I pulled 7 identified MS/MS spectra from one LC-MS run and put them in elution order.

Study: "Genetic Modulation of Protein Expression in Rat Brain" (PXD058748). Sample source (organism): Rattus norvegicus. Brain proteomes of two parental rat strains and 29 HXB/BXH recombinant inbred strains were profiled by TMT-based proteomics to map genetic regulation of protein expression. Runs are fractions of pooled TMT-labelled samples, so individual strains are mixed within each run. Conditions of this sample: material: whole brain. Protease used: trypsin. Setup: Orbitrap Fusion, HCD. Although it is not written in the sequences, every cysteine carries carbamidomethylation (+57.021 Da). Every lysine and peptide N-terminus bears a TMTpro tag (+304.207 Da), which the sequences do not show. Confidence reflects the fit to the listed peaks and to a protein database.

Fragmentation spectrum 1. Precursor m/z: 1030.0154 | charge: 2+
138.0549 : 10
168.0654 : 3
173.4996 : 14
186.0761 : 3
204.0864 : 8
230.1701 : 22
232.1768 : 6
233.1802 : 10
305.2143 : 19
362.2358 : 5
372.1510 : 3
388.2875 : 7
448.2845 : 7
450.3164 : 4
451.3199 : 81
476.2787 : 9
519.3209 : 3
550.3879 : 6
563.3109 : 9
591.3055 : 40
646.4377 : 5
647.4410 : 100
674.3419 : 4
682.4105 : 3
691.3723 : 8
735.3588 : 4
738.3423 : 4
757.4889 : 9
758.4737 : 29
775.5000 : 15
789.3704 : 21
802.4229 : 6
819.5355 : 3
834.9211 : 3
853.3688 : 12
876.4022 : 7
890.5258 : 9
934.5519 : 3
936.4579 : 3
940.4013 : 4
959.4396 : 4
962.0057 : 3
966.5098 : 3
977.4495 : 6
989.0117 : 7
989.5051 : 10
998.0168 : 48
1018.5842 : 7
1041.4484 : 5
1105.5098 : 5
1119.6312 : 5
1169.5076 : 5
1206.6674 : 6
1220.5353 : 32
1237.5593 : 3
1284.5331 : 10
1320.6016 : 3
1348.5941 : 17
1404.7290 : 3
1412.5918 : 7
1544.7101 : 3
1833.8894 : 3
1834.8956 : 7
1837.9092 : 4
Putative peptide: GNDM(+15.99)DSTQDQPVK
ID confidence: 0.99
Annotation:
138.0549 : 10 <none>
168.0654 : 3 <none>
173.4996 : 14 <none>
186.0761 : 3 <none>
204.0864 : 8 <none>
230.1701 : 22 <none>
232.1768 : 6 <none>
233.1802 : 10 <none>
305.2143 : 19 <whole tag>
362.2358 : 5 <b1>
372.1510 : 3 <int. QDQ>
388.2875 : 7 <none>
448.2845 : 7 <a2>
450.3164 : 4 <none>
451.3199 : 81 <y1>
476.2787 : 9 <b2>
519.3209 : 3 <none>
550.3879 : 6 <y2>
563.3109 : 9 <a3>
591.3055 : 40 <b3>
646.4377 : 5 <none>
647.4410 : 100 <y3>
674.3419 : 4 <b4-CH4SO>
682.4105 : 3 <none>
691.3723 : 8 <none>
735.3588 : 4 <none>
738.3423 : 4 <b4>
757.4889 : 9 <y4-H2O>
758.4737 : 29 <y4-NH3>
775.5000 : 15 <y4>
789.3704 : 21 <b5-CH4SO>
802.4229 : 6 <none>
819.5355 : 3 <none>
834.9211 : 3 <none>
853.3688 : 12 <b5>
876.4022 : 7 <b6-CH4SO>
890.5258 : 9 <y5>
934.5519 : 3 <none>
936.4579 : 3 <none>
940.4013 : 4 <b6>
959.4396 : 4 <none>
962.0057 : 3 <none>
966.5098 : 3 <none>
977.4495 : 6 <b7-CH4SO>
989.0117 : 7 <none>
989.5051 : 10 <none>
998.0168 : 48 <p-CH4SO++>
1018.5842 : 7 <y6>
1041.4484 : 5 <b7>
1105.5098 : 5 <b8-CH4SO>
1119.6312 : 5 <y7>
1169.5076 : 5 <b8>
1206.6674 : 6 <y8>
1220.5353 : 32 <b9-CH4SO>
1237.5593 : 3 <none>
1284.5331 : 10 <b9>
1320.6016 : 3 <none>
1348.5941 : 17 <b10-CH4SO>
1404.7290 : 3 <y10-CH4SO>
1412.5918 : 7 <b10>
1544.7101 : 3 <b12-CH4SO>
1833.8894 : 3 <none>
1834.8956 : 7 <none>
1837.9092 : 4 <none>

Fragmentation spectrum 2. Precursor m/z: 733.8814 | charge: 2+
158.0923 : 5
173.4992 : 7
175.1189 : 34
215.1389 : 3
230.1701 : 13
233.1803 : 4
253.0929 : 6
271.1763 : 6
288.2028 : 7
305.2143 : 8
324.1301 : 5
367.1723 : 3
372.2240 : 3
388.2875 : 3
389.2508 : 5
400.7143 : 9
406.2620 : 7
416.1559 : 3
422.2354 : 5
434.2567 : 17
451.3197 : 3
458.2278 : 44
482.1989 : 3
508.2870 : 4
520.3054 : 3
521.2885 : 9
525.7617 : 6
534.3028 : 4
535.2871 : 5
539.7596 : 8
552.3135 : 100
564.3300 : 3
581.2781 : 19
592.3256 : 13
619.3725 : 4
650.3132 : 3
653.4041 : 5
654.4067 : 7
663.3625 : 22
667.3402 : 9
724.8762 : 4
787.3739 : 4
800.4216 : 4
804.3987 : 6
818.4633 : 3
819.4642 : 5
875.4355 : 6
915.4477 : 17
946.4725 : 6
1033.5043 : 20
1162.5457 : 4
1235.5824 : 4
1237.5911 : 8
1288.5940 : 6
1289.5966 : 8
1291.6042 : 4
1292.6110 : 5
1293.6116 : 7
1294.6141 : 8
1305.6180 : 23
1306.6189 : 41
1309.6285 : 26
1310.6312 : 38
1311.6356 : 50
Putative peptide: ESAAHDYTLR
ID confidence: 0.99
Annotation:
158.0923 : 5 <y1-NH3>
173.4992 : 7 <none>
175.1189 : 34 <y1>
215.1389 : 3 <int. TL>
230.1701 : 13 <none>
233.1803 : 4 <none>
253.0929 : 6 <int. HD>
271.1763 : 6 <y2-NH3>
288.2028 : 7 <y2>
305.2143 : 8 <whole tag>
324.1301 : 5 <int. AHD>
367.1723 : 3 <int. SAAH>
372.2240 : 3 <y3-NH3>
388.2875 : 3 <none>
389.2508 : 5 <y3>
400.7143 : 9 <b5++>
406.2620 : 7 <a1>
416.1559 : 3 <int. HDY>
422.2354 : 5 <none>
434.2567 : 17 <b1>
451.3197 : 3 <none>
458.2278 : 44 <b6++>
482.1989 : 3 <none>
508.2870 : 4 <none>
520.3054 : 3 <none>
521.2885 : 9 <b2>
525.7617 : 6 <none>
534.3028 : 4 <y4-H2O>
535.2871 : 5 <y4-NH3>
539.7596 : 8 <b7++>
552.3135 : 100 <y4>
564.3300 : 3 <a3>
581.2781 : 19 <b8-H2O++>
592.3256 : 13 <b3>
619.3725 : 4 <none>
650.3132 : 3 <y5-NH3>
653.4041 : 5 <none>
654.4067 : 7 <none>
663.3625 : 22 <b4>
667.3402 : 9 <y5>
724.8762 : 4 <p-H2O++>
787.3739 : 4 <y6-NH3>
800.4216 : 4 <b5>
804.3987 : 6 <y6>
818.4633 : 3 <none>
819.4642 : 5 <none>
875.4355 : 6 <y7>
915.4477 : 17 <b6>
946.4725 : 6 <y8>
1033.5043 : 20 <y9>
1162.5457 : 4 <none>
1235.5824 : 4 <none>
1237.5911 : 8 <none>
1288.5940 : 6 <none>
1289.5966 : 8 <none>
1291.6042 : 4 <none>
1292.6110 : 5 <none>
1293.6116 : 7 <none>
1294.6141 : 8 <none>
1305.6180 : 23 <none>
1306.6189 : 41 <none>
1309.6285 : 26 <none>
1310.6312 : 38 <none>
1311.6356 : 50 <none>

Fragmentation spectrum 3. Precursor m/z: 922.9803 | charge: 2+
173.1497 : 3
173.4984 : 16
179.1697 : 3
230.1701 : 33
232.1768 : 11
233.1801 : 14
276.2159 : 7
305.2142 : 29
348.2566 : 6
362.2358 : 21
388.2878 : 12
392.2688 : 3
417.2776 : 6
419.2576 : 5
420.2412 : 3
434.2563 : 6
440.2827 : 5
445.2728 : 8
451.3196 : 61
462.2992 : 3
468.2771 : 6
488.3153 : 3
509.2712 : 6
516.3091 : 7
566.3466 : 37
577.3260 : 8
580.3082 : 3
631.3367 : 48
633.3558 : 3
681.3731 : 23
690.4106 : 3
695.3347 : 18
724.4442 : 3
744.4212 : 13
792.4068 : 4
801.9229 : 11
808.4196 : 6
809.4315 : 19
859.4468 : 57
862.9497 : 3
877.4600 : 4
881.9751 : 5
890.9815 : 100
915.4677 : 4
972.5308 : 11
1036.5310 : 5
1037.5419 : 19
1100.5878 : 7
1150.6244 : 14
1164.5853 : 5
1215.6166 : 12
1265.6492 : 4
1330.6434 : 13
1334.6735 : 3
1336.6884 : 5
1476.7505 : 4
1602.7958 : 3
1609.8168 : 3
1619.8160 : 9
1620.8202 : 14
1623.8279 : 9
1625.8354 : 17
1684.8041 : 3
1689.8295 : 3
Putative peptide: GM(+15.99)ADIDIQDDK
ID confidence: 0.99
Annotation:
173.1497 : 3 <none>
173.4984 : 16 <none>
179.1697 : 3 <none>
230.1701 : 33 <none>
232.1768 : 11 <none>
233.1801 : 14 <none>
276.2159 : 7 <none>
305.2142 : 29 <whole tag>
348.2566 : 6 <none>
362.2358 : 21 <b1>
388.2878 : 12 <none>
392.2688 : 3 <none>
417.2776 : 6 <none>
419.2576 : 5 <none>
420.2412 : 3 <none>
434.2563 : 6 <none>
440.2827 : 5 <none>
445.2728 : 8 <b2-CH4SO>
451.3196 : 61 <y1>
462.2992 : 3 <none>
468.2771 : 6 <none>
488.3153 : 3 <none>
509.2712 : 6 <b2>
516.3091 : 7 <b3-CH4SO>
566.3466 : 37 <y2>
577.3260 : 8 <none>
580.3082 : 3 <b3>
631.3367 : 48 <b4-CH4SO>
633.3558 : 3 <none>
681.3731 : 23 <y3>
690.4106 : 3 <none>
695.3347 : 18 <b4>
724.4442 : 3 <none>
744.4212 : 13 <b5-CH4SO>
792.4068 : 4 <y4-NH3>
801.9229 : 11 <none>
808.4196 : 6 <b5>
809.4315 : 19 <y4>
859.4468 : 57 <b6-CH4SO>
862.9497 : 3 <none>
877.4600 : 4 <none>
881.9751 : 5 <none>
890.9815 : 100 <p-CH4SO++>
915.4677 : 4 <none>
972.5308 : 11 <b7-CH4SO>
1036.5310 : 5 <b7>
1037.5419 : 19 <y6>
1100.5878 : 7 <b8-CH4SO>
1150.6244 : 14 <y7>
1164.5853 : 5 <b8>
1215.6166 : 12 <b9-CH4SO>
1265.6492 : 4 <y8>
1330.6434 : 13 <b10-CH4SO>
1334.6735 : 3 <none>
1336.6884 : 5 <y9>
1476.7505 : 4 <none>
1602.7958 : 3 <none>
1609.8168 : 3 <none>
1619.8160 : 9 <none>
1620.8202 : 14 <none>
1623.8279 : 9 <none>
1625.8354 : 17 <none>
1684.8041 : 3 <none>
1689.8295 : 3 <none>

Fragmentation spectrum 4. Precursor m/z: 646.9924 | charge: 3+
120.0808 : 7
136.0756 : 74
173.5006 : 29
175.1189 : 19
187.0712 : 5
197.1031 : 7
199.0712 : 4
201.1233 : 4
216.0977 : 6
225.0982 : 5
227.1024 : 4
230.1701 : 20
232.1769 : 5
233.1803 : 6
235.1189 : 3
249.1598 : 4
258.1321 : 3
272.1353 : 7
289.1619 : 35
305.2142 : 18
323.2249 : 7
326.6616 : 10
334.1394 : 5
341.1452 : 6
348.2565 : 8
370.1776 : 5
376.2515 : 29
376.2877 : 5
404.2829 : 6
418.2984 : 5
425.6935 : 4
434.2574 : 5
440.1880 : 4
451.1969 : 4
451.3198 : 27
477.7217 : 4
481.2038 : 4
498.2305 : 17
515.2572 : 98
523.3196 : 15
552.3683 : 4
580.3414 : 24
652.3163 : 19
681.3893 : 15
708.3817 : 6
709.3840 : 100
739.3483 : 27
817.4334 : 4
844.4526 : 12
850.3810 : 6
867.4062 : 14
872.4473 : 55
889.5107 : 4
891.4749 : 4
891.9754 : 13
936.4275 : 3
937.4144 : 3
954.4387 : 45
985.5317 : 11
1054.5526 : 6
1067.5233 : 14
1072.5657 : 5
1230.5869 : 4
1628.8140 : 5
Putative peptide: AFGEYLSQSHPENR
ID confidence: 0.99
Annotation:
120.0808 : 7 <immonium F>
136.0756 : 74 <immonium Y>
173.5006 : 29 <none>
175.1189 : 19 <y1>
187.0712 : 5 <int. GE>
197.1031 : 7 <int. SH-CO>
199.0712 : 4 <none>
201.1233 : 4 <int. LS>
216.0977 : 6 <int. SQ>
225.0982 : 5 <int. SH>
227.1024 : 4 <int. PE>
230.1701 : 20 <none>
232.1769 : 5 <none>
233.1803 : 6 <none>
235.1189 : 3 <int. HP>
249.1598 : 4 <none>
258.1321 : 3 <y4++>
272.1353 : 7 <y2-NH3>
289.1619 : 35 <y2>
305.2142 : 18 <whole tag>
323.2249 : 7 <none>
326.6616 : 10 <y5++>
334.1394 : 5 <int. FGE>
341.1452 : 6 <int. PEN>
348.2565 : 8 <a1>
370.1776 : 5 <y6++>
376.2515 : 29 <b1>
376.2877 : 5 <none>
404.2829 : 6 <none>
418.2984 : 5 <none>
425.6935 : 4 <y7-NH3++>
434.2574 : 5 <none>
440.1880 : 4 <int. SQSH>
451.1969 : 4 <int. SHPE>
451.3198 : 27 <none>
477.7217 : 4 <y8++>
481.2038 : 4 <none>
498.2305 : 17 <y4-NH3>
515.2572 : 98 <y4>
523.3196 : 15 <b2>
552.3683 : 4 <none>
580.3414 : 24 <b3>
652.3163 : 19 <y5>
681.3893 : 15 <a4>
708.3817 : 6 <none>
709.3840 : 100 <b4>
739.3483 : 27 <y6>
817.4334 : 4 <none>
844.4526 : 12 <a5>
850.3810 : 6 <y7-NH3>
867.4062 : 14 <y7>
872.4473 : 55 <b5>
889.5107 : 4 <none>
891.4749 : 4 <none>
891.9754 : 13 <none>
936.4275 : 3 <y8-H2O>
937.4144 : 3 <y8-NH3>
954.4387 : 45 <y8>
985.5317 : 11 <b6>
1054.5526 : 6 <b7-H2O>
1067.5233 : 14 <y9>
1072.5657 : 5 <b7>
1230.5869 : 4 <y10>
1628.8140 : 5 <none>

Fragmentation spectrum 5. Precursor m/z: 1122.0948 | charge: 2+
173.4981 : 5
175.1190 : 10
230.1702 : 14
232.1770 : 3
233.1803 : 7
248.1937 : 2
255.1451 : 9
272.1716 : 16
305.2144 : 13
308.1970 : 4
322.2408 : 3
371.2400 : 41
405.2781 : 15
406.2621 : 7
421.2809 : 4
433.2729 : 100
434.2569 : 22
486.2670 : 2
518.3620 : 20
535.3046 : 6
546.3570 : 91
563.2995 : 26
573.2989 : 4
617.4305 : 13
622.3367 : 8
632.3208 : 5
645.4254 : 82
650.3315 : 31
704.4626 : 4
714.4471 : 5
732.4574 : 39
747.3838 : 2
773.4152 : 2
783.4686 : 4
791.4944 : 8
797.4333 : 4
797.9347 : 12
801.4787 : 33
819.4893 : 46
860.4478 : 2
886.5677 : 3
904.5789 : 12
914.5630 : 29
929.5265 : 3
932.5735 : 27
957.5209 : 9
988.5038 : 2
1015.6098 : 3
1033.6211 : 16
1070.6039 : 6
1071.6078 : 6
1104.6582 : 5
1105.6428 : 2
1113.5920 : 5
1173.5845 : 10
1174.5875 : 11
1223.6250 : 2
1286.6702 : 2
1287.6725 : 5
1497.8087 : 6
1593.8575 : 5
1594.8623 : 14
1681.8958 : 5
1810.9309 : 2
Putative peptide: EESPPLIGQQSTVSDVPR
ID confidence: 0.99
Annotation:
173.4981 : 5 <none>
175.1190 : 10 <y1>
230.1702 : 14 <none>
232.1770 : 3 <none>
233.1803 : 7 <none>
248.1937 : 2 <none>
255.1451 : 9 <y2-NH3>
272.1716 : 16 <y2>
305.2144 : 13 <whole tag>
308.1970 : 4 <int. PPL>
322.2408 : 3 <none>
371.2400 : 41 <y3>
405.2781 : 15 <none>
406.2621 : 7 <a1>
421.2809 : 4 <int. PPLI>
433.2729 : 100 <none>
434.2569 : 22 <b1>
486.2670 : 2 <y4>
518.3620 : 20 <none>
535.3046 : 6 <a2>
546.3570 : 91 <none>
563.2995 : 26 <b2>
573.2989 : 4 <y5>
617.4305 : 13 <none>
622.3367 : 8 <a3>
632.3208 : 5 <b3-H2O>
645.4254 : 82 <none>
650.3315 : 31 <b3>
704.4626 : 4 <none>
714.4471 : 5 <none>
732.4574 : 39 <none>
747.3838 : 2 <b4>
773.4152 : 2 <y7>
783.4686 : 4 <none>
791.4944 : 8 <none>
797.4333 : 4 <y15++>
797.9347 : 12 <none>
801.4787 : 33 <none>
819.4893 : 46 <none>
860.4478 : 2 <y8>
886.5677 : 3 <none>
904.5789 : 12 <none>
914.5630 : 29 <none>
929.5265 : 3 <a6>
932.5735 : 27 <none>
957.5209 : 9 <b6>
988.5038 : 2 <y9>
1015.6098 : 3 <none>
1033.6211 : 16 <none>
1070.6039 : 6 <b7>
1071.6078 : 6 <b7 13C>
1104.6582 : 5 <none>
1105.6428 : 2 <none>
1113.5920 : 5 <p-NH3++>
1173.5845 : 10 <y11>
1174.5875 : 11 <y11 13C>
1223.6250 : 2 <none>
1286.6702 : 2 <y12>
1287.6725 : 5 <none>
1497.8087 : 6 <none>
1593.8575 : 5 <y15>
1594.8623 : 14 <none>
1681.8958 : 5 <none>
1810.9309 : 2 <none>

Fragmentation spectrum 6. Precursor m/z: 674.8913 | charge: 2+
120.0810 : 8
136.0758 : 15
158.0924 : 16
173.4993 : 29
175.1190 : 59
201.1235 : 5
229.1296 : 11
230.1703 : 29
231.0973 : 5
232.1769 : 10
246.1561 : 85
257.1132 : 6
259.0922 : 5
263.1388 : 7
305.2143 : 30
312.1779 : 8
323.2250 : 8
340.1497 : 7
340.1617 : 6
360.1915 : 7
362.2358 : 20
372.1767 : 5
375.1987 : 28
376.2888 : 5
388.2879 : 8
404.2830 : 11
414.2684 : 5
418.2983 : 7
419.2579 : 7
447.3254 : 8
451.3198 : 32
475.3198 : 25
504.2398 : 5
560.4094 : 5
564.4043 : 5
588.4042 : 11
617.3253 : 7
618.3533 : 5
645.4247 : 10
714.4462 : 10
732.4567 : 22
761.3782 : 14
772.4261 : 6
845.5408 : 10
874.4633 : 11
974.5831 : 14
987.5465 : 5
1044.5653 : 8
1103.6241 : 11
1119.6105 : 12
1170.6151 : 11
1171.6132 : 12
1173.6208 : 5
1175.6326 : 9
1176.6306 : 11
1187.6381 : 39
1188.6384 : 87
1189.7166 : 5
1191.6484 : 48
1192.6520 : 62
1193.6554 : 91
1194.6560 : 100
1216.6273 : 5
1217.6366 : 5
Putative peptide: GLLGSLEEAR
ID confidence: 0.99
Annotation:
120.0810 : 8 <none>
136.0758 : 15 <none>
158.0924 : 16 <y1-NH3>
173.4993 : 29 <none>
175.1190 : 59 <y1>
201.1235 : 5 <none>
229.1296 : 11 <y2-NH3>
230.1703 : 29 <none>
231.0973 : 5 <none>
232.1769 : 10 <none>
246.1561 : 85 <y2>
257.1132 : 6 <none>
259.0922 : 5 <none>
263.1388 : 7 <none>
305.2143 : 30 <whole tag>
312.1779 : 8 <none>
323.2250 : 8 <none>
340.1497 : 7 <none>
340.1617 : 6 <none>
360.1915 : 7 <none>
362.2358 : 20 <b1>
372.1767 : 5 <int. LEE>
375.1987 : 28 <y3>
376.2888 : 5 <none>
388.2879 : 8 <none>
404.2830 : 11 <none>
414.2684 : 5 <none>
418.2983 : 7 <none>
419.2579 : 7 <none>
447.3254 : 8 <a2>
451.3198 : 32 <none>
475.3198 : 25 <b2>
504.2398 : 5 <y4>
560.4094 : 5 <a3>
564.4043 : 5 <none>
588.4042 : 11 <b3>
617.3253 : 7 <y5>
618.3533 : 5 <none>
645.4247 : 10 <b4>
714.4462 : 10 <b5-H2O>
732.4567 : 22 <b5>
761.3782 : 14 <y7>
772.4261 : 6 <none>
845.5408 : 10 <b6>
874.4633 : 11 <y8>
974.5831 : 14 <b7>
987.5465 : 5 <y9>
1044.5653 : 8 <none>
1103.6241 : 11 <b8>
1119.6105 : 12 <none>
1170.6151 : 11 <none>
1171.6132 : 12 <none>
1173.6208 : 5 <none>
1175.6326 : 9 <none>
1176.6306 : 11 <none>
1187.6381 : 39 <none>
1188.6384 : 87 <none>
1189.7166 : 5 <none>
1191.6484 : 48 <none>
1192.6520 : 62 <none>
1193.6554 : 91 <none>
1194.6560 : 100 <none>
1216.6273 : 5 <none>
1217.6366 : 5 <none>

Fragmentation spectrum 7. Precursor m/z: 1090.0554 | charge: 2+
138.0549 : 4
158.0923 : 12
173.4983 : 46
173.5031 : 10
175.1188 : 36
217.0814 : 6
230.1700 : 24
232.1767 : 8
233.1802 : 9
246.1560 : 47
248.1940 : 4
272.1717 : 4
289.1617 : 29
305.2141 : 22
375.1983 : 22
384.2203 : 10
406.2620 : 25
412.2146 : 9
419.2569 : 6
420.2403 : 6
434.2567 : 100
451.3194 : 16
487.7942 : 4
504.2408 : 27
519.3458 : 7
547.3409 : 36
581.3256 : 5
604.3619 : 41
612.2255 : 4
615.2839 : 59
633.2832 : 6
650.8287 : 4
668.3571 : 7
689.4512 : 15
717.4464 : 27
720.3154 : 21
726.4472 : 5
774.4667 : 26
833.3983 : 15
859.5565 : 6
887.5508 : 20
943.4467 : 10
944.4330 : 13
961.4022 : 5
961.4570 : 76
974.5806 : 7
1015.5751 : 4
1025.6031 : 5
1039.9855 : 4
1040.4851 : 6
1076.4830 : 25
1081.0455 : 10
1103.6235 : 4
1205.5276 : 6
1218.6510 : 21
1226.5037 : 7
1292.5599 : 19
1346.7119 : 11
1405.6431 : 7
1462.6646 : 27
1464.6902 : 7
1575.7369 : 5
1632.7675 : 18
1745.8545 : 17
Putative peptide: ELGLGLSEDQISEEEAR
ID confidence: 0.99
Annotation:
138.0549 : 4 <none>
158.0923 : 12 <y1-NH3>
173.4983 : 46 <none>
173.5031 : 10 <none>
175.1188 : 36 <y1>
217.0814 : 6 <int. SE>
230.1700 : 24 <none>
232.1767 : 8 <none>
233.1802 : 9 <none>
246.1560 : 47 <y2>
248.1940 : 4 <none>
272.1717 : 4 <none>
289.1617 : 29 <none>
305.2141 : 22 <whole tag>
375.1983 : 22 <y3>
384.2203 : 10 <none>
406.2620 : 25 <a1>
412.2146 : 9 <none>
419.2569 : 6 <none>
420.2403 : 6 <none>
434.2567 : 100 <b1>
451.3194 : 16 <none>
487.7942 : 4 <none>
504.2408 : 27 <y4>
519.3458 : 7 <a2>
547.3409 : 36 <b2>
581.3256 : 5 <none>
604.3619 : 41 <b3>
612.2255 : 4 <none>
615.2839 : 59 <none>
633.2832 : 6 <y5>
650.8287 : 4 <none>
668.3571 : 7 <none>
689.4512 : 15 <a4>
717.4464 : 27 <b4>
720.3154 : 21 <y6>
726.4472 : 5 <none>
774.4667 : 26 <b5>
833.3983 : 15 <y7>
859.5565 : 6 <a6>
887.5508 : 20 <b6>
943.4467 : 10 <y8-H2O>
944.4330 : 13 <y8-NH3>
961.4022 : 5 <none>
961.4570 : 76 <y8>
974.5806 : 7 <b7>
1015.5751 : 4 <none>
1025.6031 : 5 <none>
1039.9855 : 4 <none>
1040.4851 : 6 <none>
1076.4830 : 25 <y9>
1081.0455 : 10 <p-H2O++>
1103.6235 : 4 <b8>
1205.5276 : 6 <y10>
1218.6510 : 21 <b9>
1226.5037 : 7 <none>
1292.5599 : 19 <y11>
1346.7119 : 11 <b10>
1405.6431 : 7 <y12>
1462.6646 : 27 <y13>
1464.6902 : 7 <none>
1575.7369 : 5 <y14>
1632.7675 : 18 <y15>
1745.8545 : 17 <y16>